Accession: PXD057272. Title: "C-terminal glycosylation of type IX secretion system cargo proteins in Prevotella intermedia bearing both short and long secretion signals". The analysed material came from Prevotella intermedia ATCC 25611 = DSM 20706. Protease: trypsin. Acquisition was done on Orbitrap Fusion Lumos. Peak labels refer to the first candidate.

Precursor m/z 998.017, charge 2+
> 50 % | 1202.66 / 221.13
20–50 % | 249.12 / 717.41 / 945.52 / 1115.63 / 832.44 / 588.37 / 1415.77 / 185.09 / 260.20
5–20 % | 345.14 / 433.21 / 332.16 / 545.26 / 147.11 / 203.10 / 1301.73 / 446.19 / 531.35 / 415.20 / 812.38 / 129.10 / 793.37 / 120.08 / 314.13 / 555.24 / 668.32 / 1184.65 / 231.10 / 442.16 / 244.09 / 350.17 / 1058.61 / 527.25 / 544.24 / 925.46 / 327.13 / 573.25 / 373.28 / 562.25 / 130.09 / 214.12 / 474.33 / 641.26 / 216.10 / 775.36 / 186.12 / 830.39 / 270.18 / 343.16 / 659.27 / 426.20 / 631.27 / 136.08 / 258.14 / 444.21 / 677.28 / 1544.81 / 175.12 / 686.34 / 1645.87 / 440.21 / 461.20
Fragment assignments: 147.11 (y1 +K) | 260.20 (y2 +L) | 373.28 (y3 +I) | 474.33 (y4 +T) | 531.35 (y5 +G) | 588.37 (y6 +G) | 717.41 (y7 +E) | 832.44 (y8 +D) | 945.52 (y9 +I) | 1058.61 (y10 +I) | 1115.63 (y11 +G) | 1202.66 (y12 +S) | 1301.73 (y13 +V) | 1415.77 (y14 +N) | 1544.81 (y15 +E) | 1645.87 (y16 +T) | 249.12 (b2 +TF) | 350.17 (b3 +T) | 793.37 (b7) | 129.10 (y1-H2O) | 130.09 (y1-NH3) | 1184.65 (y12-H2O) | 332.16 (b3-H2O) | 433.21 (b4-H2O) | 562.25 (b5-H2O) | 677.28 (b6-NH3) | 775.36 (b7-H2O) | 221.13 (a2) | 185.09 (internal-TT-H2O) | 186.12 (internal-NV-CO) | 203.10 (internal-TT) | 214.12 (internal-NV) | 216.10 (internal-GGT) | 231.10 (internal-TE) | 244.09 (internal-EN) | 258.14 (internal-SGI) | 327.13 (internal-TEN-H2O) | 343.16 (internal-ENV) | 345.14 (internal-TEN) | 444.21 (internal-TENV) | 446.19 (internal-TTEN) | 120.08 (immonium F)
Peptide: TFTTENVSGIIDEGGTILK
How sure: 0.99
Mods: none
Calculated monoisotopic mass: 1994.0208 Da
Matched intensity: 81%
Cleavages seen: 17 of 18
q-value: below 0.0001
Protein: ATP-dependent 6-phosphofructokinase (pfkA, A0A0H5BKT5)
Protein's organism: Prevotella intermedia